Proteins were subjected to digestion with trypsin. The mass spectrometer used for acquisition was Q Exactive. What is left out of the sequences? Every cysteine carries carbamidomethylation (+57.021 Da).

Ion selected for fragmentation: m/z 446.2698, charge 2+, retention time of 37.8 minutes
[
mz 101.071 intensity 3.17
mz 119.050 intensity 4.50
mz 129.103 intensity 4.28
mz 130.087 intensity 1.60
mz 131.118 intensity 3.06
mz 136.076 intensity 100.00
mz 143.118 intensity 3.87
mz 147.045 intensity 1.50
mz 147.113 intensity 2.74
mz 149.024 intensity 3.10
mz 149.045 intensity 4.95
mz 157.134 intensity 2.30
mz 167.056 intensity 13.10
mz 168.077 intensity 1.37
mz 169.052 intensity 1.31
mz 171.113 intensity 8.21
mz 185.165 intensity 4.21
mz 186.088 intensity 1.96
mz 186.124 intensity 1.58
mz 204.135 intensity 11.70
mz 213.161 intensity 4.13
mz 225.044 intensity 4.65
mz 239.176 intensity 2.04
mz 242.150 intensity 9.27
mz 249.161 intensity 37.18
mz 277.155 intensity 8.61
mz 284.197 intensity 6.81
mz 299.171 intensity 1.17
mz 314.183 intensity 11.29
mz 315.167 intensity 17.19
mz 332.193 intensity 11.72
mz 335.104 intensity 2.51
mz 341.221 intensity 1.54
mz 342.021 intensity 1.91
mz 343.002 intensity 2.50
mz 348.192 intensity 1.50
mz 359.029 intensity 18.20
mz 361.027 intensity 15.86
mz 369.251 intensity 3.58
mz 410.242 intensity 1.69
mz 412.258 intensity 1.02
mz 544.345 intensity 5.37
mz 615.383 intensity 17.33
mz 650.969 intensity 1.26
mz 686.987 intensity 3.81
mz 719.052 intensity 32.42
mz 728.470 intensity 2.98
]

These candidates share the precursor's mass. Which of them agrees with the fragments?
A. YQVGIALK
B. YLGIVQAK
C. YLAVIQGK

C = YLAVIQGK.

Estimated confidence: 0.98
Peak assignments:
ion	m/z
Q immonium	101.071
y1-H2O	129.103
y1-NH3	130.087
Y immonium	136.076
internal AV-CO	143.118
y1	147.113
internal AV	171.113
internal VI-CO	185.165
internal QG	186.088
y2-H2O	186.124
y2	204.135
internal VI	213.161
internal IQ	242.150
a2	249.161
b2	277.155
internal LAV	284.197
internal IQG	299.171
y3-H2O	314.183
y3-NH3	315.167
y3	332.193
internal VIQ	341.221
b3	348.192
internal AVIQ	412.258
y5	544.345
y6	615.383
y7	728.470